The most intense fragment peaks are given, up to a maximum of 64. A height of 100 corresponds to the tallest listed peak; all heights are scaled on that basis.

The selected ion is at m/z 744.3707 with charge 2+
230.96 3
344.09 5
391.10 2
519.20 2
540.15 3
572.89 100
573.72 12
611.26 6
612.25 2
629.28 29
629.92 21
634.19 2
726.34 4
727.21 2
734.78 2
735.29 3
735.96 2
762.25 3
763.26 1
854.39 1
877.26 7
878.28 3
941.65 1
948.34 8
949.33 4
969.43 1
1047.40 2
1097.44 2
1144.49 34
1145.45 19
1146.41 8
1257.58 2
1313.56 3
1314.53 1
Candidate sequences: {"VMLPVADQDQCIR": "very high"}
Modified residues: none; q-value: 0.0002; From protein: Haptoglobin (HP, P00738); Residues: 299-311; Species: Homo sapiens; Observed mass: 1486.727 Da
Matched peaks: [(391.10, "y3"), (519.20, "y4"), (634.19, "y5"), (762.25, "y6"), (877.26, "y7"), (948.34, "y8"), (1047.40, "y9"), (1144.49, "y10"), (572.89, "y10^2"), (1257.58, "y11"), (629.28, "y11^2"), (230.96, "b2"), (344.09, "b3"), (540.15, "b5"), (611.26, "b6"), (726.34, "b7"), (854.39, "b8"), (969.43, "b9"), (1097.44, "b10"), (1313.56, "b12"), (735.29, "precursor-H2O^2"), (612.25, "b6+i"), (727.21, "b7+i"), (763.26, "y6+i"), (878.28, "y7+i"), (949.33, "y8+i"), (1145.45, "y10+i"), (1314.53, "b12+i")]

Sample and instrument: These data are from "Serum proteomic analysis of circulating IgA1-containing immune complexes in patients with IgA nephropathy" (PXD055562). Sampled organism(s): Homo sapiens. The proteins had been digested by trypsin. Which instrument? LTQ Orbitrap Velos. Expect fragment mass errors of up to 0.5 m/z.